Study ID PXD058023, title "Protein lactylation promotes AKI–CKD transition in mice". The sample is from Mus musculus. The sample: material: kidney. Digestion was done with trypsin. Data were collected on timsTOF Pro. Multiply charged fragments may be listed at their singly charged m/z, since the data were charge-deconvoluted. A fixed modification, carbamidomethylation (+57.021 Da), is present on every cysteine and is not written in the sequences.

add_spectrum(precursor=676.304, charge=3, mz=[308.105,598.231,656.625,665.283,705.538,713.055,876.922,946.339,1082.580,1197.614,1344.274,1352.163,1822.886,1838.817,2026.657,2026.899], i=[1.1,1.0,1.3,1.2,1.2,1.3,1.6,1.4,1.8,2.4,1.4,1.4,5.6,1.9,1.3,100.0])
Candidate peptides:
1) TSHEEMDDLHQK[hydroxyisobutyryl]WER, 35%
Annotation:
- b10(2+), 598.231
- y7, 1082.580
- y8, 1197.614
- y13, 1838.817
- parent, 2026.899